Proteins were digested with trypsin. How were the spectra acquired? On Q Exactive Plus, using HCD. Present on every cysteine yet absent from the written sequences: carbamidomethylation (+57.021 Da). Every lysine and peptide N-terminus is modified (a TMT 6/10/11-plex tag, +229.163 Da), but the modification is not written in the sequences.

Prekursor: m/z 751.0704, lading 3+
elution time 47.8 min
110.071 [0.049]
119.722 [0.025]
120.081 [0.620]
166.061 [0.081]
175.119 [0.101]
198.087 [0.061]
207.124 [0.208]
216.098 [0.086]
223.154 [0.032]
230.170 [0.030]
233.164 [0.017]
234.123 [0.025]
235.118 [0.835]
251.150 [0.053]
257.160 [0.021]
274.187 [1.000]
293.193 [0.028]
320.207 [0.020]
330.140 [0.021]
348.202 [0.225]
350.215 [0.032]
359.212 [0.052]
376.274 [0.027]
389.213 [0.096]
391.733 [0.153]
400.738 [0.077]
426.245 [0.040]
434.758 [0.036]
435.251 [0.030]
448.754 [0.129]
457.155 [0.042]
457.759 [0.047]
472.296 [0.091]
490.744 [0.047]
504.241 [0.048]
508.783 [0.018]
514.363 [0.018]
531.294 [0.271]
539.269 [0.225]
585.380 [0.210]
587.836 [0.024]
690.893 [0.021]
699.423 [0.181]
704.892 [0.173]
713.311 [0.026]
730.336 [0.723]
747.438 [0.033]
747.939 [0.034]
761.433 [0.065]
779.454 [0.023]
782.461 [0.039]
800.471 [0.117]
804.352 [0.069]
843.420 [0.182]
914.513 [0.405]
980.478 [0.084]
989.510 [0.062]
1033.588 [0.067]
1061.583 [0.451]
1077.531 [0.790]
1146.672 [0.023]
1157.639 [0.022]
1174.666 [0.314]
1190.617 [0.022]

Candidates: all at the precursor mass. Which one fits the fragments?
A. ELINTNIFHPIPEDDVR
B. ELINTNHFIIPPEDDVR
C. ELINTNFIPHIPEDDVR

Answer: C, ELINTNFIPHIPEDDVR.

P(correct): 99%
Identified fragments:
110.071  imm. H
120.081  imm. F
175.119  y1
198.087  internal NT-H2O
207.124  internal PH-CO
216.098  internal NT
223.154  internal HI-CO
230.170  whole tag
235.118  internal PH
251.150  internal HI
257.160  y2-NH3
274.187  y2
330.140  internal NTN
348.202  internal IPH
359.212  b1
389.213  y3
457.155  internal PEDD
472.296  b2
490.744  y8(2+)
504.241  y4
539.269  y9(2+)
585.380  b3
699.423  b4
704.892  b10(2+)
713.311  y6-NH3
730.336  y6
761.433  b11(2+)
782.461  b5-H2O
800.471  b5
843.420  y7
914.513  b6
980.478  y8
989.510  b15(2+)
1033.588  a7
1061.583  b7
1077.531  y9
1146.672  a8
1157.639  b8-NH3
1174.666  b8
1190.617  y10